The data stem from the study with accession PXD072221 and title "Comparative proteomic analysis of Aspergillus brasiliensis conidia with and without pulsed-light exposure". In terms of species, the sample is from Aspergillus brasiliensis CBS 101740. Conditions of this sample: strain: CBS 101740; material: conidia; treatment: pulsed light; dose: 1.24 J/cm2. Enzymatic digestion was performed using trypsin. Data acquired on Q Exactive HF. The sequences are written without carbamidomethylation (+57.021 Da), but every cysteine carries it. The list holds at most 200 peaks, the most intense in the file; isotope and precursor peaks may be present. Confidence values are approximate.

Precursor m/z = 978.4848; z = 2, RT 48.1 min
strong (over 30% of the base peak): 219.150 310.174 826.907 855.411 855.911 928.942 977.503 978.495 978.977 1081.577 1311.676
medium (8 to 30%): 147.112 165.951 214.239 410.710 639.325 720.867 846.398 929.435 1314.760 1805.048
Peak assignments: [(147.112, "y1"), (310.174, "y2"), (639.325, "y5"), (1081.577, "y9"), (1311.676, "y11"), (720.867, "y12++"), (826.907, "y14++"), (855.411, "y15++"), (928.942, "y16++"), (846.398, "y15-H2O++"), (219.150, "a2"), (855.911, "y15++ M+1")]
Sequence: VFGPDETESNKLSEIYK
How sure: 0.99
Formula: C87H134N20O31
Error: +1.4 ppm
Bond coverage: 9 of 16
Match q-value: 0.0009
Protein: Xylulose 5-phosphate/Fructose 6-phosphate phosphoketolase N-terminal domain-containing protein (ASPBRDRAFT_137379, A0A1L9U589)
Species: Aspergillus brasiliensis
Residues the ladder does not order: P4-D5, T7-E8, S9-L12, S13-I15